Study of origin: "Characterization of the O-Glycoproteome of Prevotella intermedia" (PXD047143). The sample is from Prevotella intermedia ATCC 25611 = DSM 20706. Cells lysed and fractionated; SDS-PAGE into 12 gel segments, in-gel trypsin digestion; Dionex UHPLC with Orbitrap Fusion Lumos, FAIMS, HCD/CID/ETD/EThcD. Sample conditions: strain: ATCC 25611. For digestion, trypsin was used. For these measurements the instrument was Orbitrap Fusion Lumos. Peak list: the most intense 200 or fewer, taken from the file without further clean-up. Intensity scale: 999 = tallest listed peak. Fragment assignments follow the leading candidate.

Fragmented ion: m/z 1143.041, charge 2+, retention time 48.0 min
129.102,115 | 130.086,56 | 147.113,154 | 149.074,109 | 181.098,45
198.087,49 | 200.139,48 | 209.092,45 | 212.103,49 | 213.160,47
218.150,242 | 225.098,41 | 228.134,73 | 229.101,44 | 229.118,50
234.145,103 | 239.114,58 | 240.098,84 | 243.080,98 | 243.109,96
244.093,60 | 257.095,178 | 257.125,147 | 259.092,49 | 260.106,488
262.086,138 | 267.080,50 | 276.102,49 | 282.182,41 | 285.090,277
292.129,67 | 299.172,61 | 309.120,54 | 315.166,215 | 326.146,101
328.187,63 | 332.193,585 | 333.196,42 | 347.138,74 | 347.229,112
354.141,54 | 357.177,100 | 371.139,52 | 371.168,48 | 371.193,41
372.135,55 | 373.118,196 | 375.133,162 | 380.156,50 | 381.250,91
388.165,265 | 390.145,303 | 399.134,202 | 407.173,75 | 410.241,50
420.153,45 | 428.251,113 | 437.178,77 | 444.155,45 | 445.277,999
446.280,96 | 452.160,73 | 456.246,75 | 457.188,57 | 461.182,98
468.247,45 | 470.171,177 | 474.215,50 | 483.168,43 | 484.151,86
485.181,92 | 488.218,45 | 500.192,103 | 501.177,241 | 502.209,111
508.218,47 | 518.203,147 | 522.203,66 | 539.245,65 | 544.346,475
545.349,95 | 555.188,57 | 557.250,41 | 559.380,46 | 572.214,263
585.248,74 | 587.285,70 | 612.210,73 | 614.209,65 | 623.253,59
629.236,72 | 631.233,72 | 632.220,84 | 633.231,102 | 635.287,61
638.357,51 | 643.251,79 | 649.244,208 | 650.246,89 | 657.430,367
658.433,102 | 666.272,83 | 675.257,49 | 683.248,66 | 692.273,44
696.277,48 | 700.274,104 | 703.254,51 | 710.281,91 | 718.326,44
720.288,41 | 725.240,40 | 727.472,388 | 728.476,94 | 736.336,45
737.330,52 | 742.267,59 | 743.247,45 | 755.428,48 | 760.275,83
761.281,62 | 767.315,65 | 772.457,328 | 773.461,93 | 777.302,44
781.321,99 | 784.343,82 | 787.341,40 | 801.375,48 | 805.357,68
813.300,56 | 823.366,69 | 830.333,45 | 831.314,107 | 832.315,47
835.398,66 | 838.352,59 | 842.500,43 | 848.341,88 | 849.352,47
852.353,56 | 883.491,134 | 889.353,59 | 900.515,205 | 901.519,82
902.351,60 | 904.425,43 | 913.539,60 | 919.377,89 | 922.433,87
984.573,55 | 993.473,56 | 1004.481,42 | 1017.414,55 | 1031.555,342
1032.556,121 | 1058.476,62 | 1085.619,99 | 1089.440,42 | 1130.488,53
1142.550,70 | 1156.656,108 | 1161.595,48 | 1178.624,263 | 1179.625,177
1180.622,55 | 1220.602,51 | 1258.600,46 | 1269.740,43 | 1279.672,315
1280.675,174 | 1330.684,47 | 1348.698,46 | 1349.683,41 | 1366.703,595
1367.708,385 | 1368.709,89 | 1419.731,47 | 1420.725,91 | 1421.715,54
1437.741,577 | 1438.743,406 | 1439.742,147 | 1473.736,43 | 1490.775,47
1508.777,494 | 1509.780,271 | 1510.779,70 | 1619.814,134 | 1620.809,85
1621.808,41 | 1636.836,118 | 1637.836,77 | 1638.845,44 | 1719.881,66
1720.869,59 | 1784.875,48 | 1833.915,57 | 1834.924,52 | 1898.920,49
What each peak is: 147.11 y1, 218.15 y2, 332.19 y3, 445.28 y4, 544.35 y5, 657.43 y6, 772.46 y7, 900.52 y8, 1031.56 y9, 1178.62 y10, 1279.67 y11, 1366.70 y12, 1437.74 y13, 1508.78 y14, 1636.84 y15, 260.11 b2, 388.17 b3, 502.21 b4, 649.24 b5, 777.30 b6, 848.34 b7, 919.38 b8, 129.10 y1-H2O, 130.09 y1-NH3, 200.14 y2-H2O, 315.17 y3-NH3, 428.25 y4-NH3, 755.43 y7-NH3, 883.49 y8-NH3, 1161.60 y10-NH3, 1348.70 y12-H2O, 1349.68 y12-NH3, 1419.73 y13-H2O, 1420.73 y13-NH3, 1490.78 y14-H2O, 1619.81 y15-NH3, 1719.88 y16-CH4SO, 1833.92 y17-CH4SO, 1004.48 y18-H2O++, 243.08 b2-NH3, 371.14 b3-NH3, 485.18 b4-NH3, 585.25 b5-CH4SO, 631.23 b5-H2O, 632.22 b5-NH3, 760.28 b6-NH3, 784.34 b7-CH4SO, 830.33 b7-H2O, 831.31 b7-NH3, 902.35 b8-NH3, 1089.44 b10-H2O, 474.22 a4, 213.16 int. LV, 228.13 int. LN, 229.12 int. DL, 243.11 int. QN, 244.09 int. QD, 257.13 int. QQ, 262.09 int. NM[Oxidation], 276.10 int. M[Oxidation]Q, 299.17 int. LNA, 328.19 int. DLV, 347.14 int. M[Oxidation]QA, 357.18 int. QDL, 371.17 int. QQN, 375.13 int. MQD, 390.15 int. QNM[Oxidation], 407.17 int. FMQ, 456.25 int. QDLV, 461.18 int. NM[Oxidation]QA, 488.22 int. MQDL, 518.20 int. QQNM[Oxidation], 522.20 int. FMQD, 333.20 y3 iso1, 446.28 y4 iso1, 545.35 y5 iso1, 650.25 b5 iso1, 658.43 y6 iso1, 761.28 b6-NH3 iso1, 773.46 y7 iso1, 832.32 b7-NH3 iso1, 901.52 y8 iso1, 1032.56 y9 iso1, 1179.63 y10 iso1, 1180.62 y10 iso2, 1280.68 y11 iso1, 1367.71 y12 iso1, 1368.71 y12 iso2, 1438.74 y13 iso1, 1439.74 y13 iso2, 1509.78 y14 iso1, 1510.78 y14 iso2, 1620.81 y15-NH3 iso1, 1621.81 y15-NH3 iso2, 1637.84 y15 iso1, 1638.85 y15 iso2, 1834.92 y17-CH4SO iso1
Putative peptide: MQQNM[Oxidation]QAASTFMQDLVLNAK (prob. 0.99)
Calculated mass: 2284.0650 Da; Explained intensity: 65%; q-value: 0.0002; Measured neutral mass: 2284.067 Da; Specificity: one end was not made by the enzyme; Order taken from the database: M1-Q2